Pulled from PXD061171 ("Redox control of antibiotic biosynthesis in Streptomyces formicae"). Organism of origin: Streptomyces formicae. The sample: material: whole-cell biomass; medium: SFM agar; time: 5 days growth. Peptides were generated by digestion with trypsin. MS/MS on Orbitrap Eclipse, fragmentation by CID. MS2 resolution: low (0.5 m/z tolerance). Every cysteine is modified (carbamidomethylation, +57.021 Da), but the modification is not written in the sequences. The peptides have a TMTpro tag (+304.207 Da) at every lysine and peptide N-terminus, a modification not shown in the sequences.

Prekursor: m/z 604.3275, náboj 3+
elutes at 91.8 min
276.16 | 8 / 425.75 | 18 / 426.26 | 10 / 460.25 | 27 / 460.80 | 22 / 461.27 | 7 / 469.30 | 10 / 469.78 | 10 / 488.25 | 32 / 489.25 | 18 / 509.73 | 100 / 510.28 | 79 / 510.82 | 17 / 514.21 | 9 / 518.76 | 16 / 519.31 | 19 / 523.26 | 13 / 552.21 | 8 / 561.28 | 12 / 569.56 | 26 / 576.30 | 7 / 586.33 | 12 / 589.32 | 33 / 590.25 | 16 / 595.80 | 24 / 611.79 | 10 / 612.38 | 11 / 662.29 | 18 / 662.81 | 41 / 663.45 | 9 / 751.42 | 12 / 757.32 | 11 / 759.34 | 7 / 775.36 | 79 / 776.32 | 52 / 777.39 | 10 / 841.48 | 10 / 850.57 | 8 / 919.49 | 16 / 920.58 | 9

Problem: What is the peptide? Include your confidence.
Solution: EGFLVSVWTPDTR
Confidence: firm

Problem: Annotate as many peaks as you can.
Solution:
276.16,y2
488.25,y4
589.32,y5
775.36,y6
751.42,b4
850.57,b5
469.30,b6(2+)
518.76,b7(2+)
611.79,b8(2+)
662.81,b9(2+)
919.49,b6-18
509.73,b7-18(2+)
759.34,b11-18(2+)
590.25,y5 isotope
776.32,y6 isotope
920.58,b6-18 isotope

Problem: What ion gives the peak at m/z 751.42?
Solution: That's b4 at m/z 751.42, in other words the first 4 residues (EGFL), charge 1+.

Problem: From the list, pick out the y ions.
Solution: y2, y4, y5 and y6.

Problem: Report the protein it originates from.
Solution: Glycerophosphoryl diester phosphodiesterase (KY5_5818, A0A291QH44), residues 186 to 198.